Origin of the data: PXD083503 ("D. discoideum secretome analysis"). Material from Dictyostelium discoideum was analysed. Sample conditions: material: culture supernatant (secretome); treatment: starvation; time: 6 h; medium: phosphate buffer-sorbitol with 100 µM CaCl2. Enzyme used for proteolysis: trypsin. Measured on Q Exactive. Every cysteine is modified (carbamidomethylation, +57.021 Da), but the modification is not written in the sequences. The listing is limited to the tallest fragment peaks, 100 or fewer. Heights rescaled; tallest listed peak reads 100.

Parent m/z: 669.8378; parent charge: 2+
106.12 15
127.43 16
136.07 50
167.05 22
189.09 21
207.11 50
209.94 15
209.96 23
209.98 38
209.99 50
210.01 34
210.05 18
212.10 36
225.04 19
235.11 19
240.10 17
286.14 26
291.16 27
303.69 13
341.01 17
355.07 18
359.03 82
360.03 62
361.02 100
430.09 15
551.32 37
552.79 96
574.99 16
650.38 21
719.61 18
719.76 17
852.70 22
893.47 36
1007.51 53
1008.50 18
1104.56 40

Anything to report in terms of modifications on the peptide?
Nope.

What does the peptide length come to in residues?
Number of residues: 12.

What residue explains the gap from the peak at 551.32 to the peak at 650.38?
Peak-to-peak difference 99.06; matches valine (V), residue mass 99.07.

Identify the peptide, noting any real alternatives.
YAPNDQVFLGSK
Confidence: confident

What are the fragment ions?
136.07 Imm-Y; 207.11 a2; 235.11 b2; 291.16 y3; 551.32 y5; 552.79 y10 2+; 650.38 y6; 893.47 y8; 1007.51 y9; 1104.56 y10